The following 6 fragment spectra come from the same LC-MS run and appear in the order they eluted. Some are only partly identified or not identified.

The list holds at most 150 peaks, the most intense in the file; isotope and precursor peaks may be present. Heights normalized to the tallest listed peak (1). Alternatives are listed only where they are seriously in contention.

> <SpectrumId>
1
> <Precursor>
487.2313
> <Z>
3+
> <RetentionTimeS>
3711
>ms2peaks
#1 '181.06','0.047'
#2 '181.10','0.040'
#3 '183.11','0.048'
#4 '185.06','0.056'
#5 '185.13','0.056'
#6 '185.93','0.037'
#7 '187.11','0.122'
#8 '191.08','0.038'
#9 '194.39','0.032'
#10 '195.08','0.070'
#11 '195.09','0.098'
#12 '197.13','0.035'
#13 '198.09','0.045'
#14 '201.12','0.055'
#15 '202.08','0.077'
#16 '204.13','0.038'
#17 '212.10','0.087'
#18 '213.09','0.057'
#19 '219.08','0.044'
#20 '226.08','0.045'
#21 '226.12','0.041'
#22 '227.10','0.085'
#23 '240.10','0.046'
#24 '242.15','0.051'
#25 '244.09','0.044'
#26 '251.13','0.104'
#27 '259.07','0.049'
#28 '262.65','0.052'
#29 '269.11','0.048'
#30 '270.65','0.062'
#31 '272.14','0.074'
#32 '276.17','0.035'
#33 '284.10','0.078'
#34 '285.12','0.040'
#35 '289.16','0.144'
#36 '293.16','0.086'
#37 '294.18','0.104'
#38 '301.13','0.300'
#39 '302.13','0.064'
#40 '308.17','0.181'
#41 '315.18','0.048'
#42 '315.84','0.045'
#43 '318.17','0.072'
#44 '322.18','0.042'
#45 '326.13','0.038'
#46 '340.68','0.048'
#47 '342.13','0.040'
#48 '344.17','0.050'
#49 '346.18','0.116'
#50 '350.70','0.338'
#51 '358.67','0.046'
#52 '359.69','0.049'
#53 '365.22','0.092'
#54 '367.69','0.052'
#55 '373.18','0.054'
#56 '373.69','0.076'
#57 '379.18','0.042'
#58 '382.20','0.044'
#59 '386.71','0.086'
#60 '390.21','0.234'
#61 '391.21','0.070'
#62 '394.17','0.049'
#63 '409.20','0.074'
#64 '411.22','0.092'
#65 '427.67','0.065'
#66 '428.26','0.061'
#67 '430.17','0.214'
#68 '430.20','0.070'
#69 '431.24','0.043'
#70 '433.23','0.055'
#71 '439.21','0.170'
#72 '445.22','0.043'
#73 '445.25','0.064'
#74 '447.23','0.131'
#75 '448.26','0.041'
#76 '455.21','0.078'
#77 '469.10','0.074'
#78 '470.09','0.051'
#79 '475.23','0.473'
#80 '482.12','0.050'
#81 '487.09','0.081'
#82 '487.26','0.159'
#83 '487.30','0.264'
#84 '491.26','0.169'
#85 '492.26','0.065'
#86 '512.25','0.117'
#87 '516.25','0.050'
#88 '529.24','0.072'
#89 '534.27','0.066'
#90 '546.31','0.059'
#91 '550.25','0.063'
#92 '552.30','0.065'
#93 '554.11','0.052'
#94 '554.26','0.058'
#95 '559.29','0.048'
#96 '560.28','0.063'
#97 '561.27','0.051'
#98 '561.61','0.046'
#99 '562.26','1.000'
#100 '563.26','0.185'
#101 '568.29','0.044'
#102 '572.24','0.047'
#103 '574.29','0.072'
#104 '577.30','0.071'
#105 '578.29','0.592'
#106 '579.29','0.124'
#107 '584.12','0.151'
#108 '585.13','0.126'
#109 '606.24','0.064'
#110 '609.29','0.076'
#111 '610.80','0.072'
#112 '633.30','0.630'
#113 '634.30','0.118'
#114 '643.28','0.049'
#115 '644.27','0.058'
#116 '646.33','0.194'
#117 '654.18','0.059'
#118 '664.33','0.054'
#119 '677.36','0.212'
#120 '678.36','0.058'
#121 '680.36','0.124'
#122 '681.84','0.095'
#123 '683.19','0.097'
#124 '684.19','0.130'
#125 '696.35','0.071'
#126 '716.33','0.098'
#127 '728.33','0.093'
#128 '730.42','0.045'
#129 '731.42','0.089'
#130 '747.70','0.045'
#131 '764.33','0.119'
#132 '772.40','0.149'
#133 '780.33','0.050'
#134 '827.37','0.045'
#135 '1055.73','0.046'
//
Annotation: 475.23 -> y4, 562.26 -> y5, 633.30 -> y6, 780.33 -> y7, 308.17 -> b3, 439.21 -> b4, 552.30 -> b5, 680.36 -> b6, 340.68 -> b6(2+), 643.28 -> b12(2+), 716.33 -> y7-64, 411.22 -> a4, 326.13 -> int GHM, 563.26 -> y5 isotope, 634.30 -> y6 isotope
Top hit: LGHMIQM(+15.99)ASGNER
Confidence: 0.95
Precursor error: +0.9 ppm; Intensity explained: 25%; Source protein: Riboflavin biosynthesis protein RibBA (ribBA, Q8KC35); Organism: Chlorobaculum tepidum
Probable co-eluting peptide: YHEVDSSEM(+15.99)AFK, charge 3, m/z 486.88; its peaks: 294.18 -> y2, 301.13 -> b2, 365.22 -> y3, 430.17 -> b3, 512.25 -> y4, 529.24 -> b4, 644.27 -> b5, 728.33 -> y6

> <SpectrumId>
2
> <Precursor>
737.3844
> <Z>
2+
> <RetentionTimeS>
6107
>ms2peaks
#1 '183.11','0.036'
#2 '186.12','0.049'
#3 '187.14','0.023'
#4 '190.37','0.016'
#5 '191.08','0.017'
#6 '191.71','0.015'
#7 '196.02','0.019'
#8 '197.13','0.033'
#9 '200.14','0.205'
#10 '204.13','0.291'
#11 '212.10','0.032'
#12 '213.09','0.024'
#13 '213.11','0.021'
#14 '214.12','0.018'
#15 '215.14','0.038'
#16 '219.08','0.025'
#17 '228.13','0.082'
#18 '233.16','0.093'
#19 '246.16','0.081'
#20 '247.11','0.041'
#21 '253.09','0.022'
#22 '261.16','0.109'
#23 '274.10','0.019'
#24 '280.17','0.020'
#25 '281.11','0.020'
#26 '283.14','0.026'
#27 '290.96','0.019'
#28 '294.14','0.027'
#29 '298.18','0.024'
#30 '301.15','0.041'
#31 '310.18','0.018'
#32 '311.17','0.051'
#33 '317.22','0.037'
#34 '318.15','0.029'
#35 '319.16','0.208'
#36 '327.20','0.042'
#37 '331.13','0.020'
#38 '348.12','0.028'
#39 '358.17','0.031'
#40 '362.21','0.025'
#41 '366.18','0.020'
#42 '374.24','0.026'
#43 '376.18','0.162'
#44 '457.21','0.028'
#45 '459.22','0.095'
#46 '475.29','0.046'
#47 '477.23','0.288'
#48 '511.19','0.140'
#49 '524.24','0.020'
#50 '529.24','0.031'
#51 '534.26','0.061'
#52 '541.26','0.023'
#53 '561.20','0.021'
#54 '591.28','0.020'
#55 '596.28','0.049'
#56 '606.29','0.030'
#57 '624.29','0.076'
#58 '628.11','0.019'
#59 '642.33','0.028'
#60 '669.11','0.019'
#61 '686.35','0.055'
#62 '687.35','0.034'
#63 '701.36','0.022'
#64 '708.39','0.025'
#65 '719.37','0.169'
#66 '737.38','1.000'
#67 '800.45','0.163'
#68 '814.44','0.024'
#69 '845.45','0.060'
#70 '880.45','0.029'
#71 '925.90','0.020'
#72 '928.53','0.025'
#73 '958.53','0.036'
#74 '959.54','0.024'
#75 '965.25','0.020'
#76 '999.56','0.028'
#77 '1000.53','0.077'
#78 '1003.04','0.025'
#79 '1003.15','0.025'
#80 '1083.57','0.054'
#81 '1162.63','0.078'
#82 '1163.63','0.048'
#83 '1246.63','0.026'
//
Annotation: 374.24 -> y3, 475.29 -> y4, 800.45 -> y7, 1000.53 -> y9, 1246.63 -> y11, 228.13 -> b2, 327.20 -> b3, 1083.57 -> y10-64, 310.18 -> b3-17, 457.21 -> b4-17, 200.14 -> a2, 737.38 -> p(2+)
Top hit: NIVM(+15.99)AEPDITNIK
Confidence: 0.99
Precursor error: -0.2 ppm; Intensity explained: 34%; Source protein: Cation efflux family protein (CT1964, Q8KB34); Organism: Chlorobaculum tepidum

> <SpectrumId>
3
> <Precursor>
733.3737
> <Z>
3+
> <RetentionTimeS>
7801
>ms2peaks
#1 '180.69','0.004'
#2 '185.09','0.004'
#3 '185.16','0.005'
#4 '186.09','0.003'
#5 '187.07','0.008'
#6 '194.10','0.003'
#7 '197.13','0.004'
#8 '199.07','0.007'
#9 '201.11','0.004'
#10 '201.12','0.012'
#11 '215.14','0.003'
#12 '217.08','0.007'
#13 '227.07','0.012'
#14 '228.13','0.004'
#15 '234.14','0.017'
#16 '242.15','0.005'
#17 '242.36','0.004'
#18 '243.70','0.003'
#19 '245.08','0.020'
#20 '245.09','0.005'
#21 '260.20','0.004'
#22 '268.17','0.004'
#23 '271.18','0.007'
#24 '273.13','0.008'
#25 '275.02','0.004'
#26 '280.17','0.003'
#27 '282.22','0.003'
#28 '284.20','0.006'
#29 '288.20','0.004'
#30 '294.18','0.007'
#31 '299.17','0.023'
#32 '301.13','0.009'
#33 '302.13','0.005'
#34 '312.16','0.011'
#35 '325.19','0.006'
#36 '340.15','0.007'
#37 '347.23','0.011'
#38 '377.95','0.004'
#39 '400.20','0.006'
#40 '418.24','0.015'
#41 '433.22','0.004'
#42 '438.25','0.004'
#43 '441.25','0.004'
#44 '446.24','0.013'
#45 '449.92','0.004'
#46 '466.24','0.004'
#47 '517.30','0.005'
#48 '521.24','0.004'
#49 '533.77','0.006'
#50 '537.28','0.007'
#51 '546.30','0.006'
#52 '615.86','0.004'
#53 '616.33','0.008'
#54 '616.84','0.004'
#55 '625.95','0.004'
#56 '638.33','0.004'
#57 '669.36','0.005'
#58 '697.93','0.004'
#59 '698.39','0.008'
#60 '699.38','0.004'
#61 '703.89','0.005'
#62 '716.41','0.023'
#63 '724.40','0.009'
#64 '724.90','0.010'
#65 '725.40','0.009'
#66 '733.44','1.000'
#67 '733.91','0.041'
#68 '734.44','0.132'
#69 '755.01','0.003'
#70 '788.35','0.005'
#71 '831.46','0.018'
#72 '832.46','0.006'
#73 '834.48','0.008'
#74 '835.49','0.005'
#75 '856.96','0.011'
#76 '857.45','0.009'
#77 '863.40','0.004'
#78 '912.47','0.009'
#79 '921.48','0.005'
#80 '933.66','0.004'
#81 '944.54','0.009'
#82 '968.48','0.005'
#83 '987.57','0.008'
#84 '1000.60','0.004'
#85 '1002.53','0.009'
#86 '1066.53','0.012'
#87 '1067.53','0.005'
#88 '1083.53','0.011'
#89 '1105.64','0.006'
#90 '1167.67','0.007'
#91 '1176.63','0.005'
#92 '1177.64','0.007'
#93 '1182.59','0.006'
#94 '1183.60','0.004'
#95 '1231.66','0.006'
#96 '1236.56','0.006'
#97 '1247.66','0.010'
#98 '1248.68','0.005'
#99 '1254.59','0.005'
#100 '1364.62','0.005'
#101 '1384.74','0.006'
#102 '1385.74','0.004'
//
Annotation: 234.14 -> y2, 347.23 -> y3, 831.46 -> y8, 944.54 -> y9, 1176.63 -> y11, 1247.66 -> y12, 856.96 -> y17(2+), 245.08 -> b2, 912.47 -> y18-17(2+), 227.07 -> b2-18, 340.15 -> b3-18, 1236.56 -> b12-18, 217.08 -> a2, 284.20 -> int GII, 299.17 -> int IQG, 832.46 -> y8 isotope, 857.45 -> y17(2+) isotope, 1177.64 -> y11 isotope
Top hit: EDIQGSIAHATMLGEQGIISK
Confidence: 0.90
Precursor error: -2.6 ppm; Intensity explained: 10%; Source protein: Argininosuccinate lyase (argH, Q8KDJ5); Organism: Chlorobaculum tepidum

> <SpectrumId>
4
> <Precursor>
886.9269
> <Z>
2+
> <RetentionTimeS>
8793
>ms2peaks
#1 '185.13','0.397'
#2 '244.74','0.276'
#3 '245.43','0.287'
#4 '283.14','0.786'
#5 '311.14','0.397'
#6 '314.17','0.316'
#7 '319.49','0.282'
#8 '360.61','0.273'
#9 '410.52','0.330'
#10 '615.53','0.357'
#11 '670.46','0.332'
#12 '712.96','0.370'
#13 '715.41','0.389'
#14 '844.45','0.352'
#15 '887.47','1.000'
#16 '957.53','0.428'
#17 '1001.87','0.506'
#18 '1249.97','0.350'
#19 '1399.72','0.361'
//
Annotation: 715.41 -> y6, 844.45 -> y7, 957.53 -> y8, 311.14 -> b2, 283.14 -> a2
Top hit: FYASEAM(+15.99)LEQILADR
Confidence: 0.90
Precursor error: -3.3 ppm; Intensity explained: 30%; Source protein: tRNA-splicing ligase RtcB (rtcB, Q8KET1); Organism: Chlorobaculum tepidum

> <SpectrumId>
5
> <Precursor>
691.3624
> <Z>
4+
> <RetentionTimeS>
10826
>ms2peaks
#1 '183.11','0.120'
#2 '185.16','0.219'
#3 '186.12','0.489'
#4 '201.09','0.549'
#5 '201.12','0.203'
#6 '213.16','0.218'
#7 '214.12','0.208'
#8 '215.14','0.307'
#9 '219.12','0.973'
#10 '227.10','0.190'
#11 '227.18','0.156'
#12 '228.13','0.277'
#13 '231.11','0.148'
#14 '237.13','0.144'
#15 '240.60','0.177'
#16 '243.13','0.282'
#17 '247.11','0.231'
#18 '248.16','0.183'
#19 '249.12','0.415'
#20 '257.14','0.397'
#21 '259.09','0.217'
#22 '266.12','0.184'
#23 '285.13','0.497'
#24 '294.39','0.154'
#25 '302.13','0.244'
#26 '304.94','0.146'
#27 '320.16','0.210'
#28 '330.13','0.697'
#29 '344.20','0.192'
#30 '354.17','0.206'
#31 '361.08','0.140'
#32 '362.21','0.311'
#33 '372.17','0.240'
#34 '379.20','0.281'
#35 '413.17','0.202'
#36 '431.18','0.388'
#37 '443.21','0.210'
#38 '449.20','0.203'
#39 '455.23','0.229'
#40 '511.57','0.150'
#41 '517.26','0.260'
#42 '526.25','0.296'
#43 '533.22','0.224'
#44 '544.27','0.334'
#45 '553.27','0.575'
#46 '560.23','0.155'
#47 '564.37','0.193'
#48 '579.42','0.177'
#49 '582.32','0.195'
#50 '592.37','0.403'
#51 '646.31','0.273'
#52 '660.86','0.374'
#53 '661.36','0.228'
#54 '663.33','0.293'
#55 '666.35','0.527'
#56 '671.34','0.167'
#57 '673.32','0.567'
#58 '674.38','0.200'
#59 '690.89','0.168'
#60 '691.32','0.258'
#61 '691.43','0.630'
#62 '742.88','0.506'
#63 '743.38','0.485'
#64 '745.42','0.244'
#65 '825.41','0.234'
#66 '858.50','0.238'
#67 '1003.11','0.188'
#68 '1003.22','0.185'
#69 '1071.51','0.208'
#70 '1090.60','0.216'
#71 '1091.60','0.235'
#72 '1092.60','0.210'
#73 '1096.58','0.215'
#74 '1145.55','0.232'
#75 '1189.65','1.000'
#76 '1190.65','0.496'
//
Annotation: 248.16 -> y2, 379.20 -> y3, 553.27 -> y5, 666.35 -> y6, 1189.65 -> y11, 247.11 -> b2, 1071.51 -> b9, 449.20 -> y4-17, 183.11 -> b2-64, 455.23 -> b4-17, 219.12 -> a2, 582.32 -> int PKQDL, 1190.65 -> y11 isotope
Top hit: M(+15.99)VPKQDLENINFKPIEAIISSMTK
Confidence: 0.90
Precursor error: -6.8 ppm; Intensity explained: 23%; Source protein: Signal recognition particle protein (ffh, Q8KD87); Organism: Chlorobaculum tepidum

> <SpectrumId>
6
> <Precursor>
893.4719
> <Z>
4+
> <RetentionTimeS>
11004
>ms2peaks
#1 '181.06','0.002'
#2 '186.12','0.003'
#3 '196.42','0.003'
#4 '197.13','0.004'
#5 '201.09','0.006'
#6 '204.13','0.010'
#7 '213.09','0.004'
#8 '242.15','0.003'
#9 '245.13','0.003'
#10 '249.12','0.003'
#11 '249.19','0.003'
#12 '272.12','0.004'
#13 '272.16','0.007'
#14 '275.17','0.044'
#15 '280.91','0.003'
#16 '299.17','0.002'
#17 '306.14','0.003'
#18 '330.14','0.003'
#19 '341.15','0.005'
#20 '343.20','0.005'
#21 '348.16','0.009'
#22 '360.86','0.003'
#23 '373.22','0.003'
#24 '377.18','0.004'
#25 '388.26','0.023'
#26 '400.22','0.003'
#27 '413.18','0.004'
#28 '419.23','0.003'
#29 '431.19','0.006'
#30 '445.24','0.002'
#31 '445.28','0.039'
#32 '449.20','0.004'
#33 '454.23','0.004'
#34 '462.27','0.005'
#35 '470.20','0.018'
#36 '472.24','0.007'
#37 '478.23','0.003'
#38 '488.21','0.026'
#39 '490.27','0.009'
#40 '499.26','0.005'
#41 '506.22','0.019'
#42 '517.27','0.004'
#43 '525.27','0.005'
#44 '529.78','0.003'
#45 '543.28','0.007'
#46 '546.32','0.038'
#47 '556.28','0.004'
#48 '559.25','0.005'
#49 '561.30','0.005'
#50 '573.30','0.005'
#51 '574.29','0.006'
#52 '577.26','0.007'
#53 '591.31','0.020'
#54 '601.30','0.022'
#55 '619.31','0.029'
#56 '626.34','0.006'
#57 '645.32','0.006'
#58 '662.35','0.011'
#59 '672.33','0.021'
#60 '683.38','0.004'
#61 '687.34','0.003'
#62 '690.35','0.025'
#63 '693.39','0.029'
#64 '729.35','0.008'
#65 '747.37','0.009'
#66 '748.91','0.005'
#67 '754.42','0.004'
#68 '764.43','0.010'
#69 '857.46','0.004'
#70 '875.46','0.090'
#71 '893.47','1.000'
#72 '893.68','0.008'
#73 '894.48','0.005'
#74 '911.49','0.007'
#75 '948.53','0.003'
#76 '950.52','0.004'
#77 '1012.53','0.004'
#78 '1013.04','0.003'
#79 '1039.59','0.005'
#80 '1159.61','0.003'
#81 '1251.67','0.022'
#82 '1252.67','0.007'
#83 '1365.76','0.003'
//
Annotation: 499.26 -> y4, 683.38 -> y6, 754.42 -> y7, 1039.59 -> y10, 1251.67 -> y12, 626.34 -> y12(2+), 242.15 -> b2, 299.17 -> b3, 948.53 -> b9, 950.52 -> y9-18, 1159.61 -> b11-17, 893.47 -> p(4+), 1252.67 -> y12 isotope
Top hit: QIGQHIASIVEDGATLQM(+15.99)GIGAIPDATLAALTNHK
Confidence: 0.60

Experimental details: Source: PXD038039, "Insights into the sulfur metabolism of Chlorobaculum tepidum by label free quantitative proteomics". Source species: Chlorobaculum tepidum TLS. Experimental condition: material: whole cell lysate; time: 40 hours post incubation. Protein digestion was performed with trypsin. For these spectra the fragmentation method was HCD.